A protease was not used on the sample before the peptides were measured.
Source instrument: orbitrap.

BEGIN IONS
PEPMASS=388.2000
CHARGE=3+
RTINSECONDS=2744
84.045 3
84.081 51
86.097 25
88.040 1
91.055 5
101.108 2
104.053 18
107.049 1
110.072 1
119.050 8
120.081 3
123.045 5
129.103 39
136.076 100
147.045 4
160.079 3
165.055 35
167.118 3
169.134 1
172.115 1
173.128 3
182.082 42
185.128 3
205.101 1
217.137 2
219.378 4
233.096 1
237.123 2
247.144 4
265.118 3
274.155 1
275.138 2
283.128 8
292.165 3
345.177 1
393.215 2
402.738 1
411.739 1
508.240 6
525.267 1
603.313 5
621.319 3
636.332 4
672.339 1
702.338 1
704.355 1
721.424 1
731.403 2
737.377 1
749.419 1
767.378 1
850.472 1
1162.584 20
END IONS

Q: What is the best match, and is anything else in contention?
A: KYTDKIMTY (99%)

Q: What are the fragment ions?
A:
136.076,imm. Y
84.081,imm. K-NH3
182.082,y(1)
86.097,imm. L/I
1162.584,precursor
104.053,imm. M
283.128,y(2)
508.240,b(4)
636.332,b(5)
292.165,b(2)
265.118,y(2)-H2O
101.108,a(1)
731.403,b(6)-H2O
393.215,b(3)
275.138,b(2)-NH3
205.101,int(MT-CO)
345.177,int(TDK)
233.096,int(MT)
721.424,a(6)
749.419,b(6)
274.155,b(2)-H2O
88.040,imm. D

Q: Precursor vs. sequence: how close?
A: +3.6 ppm, based on a calculated m/z of 388.1986.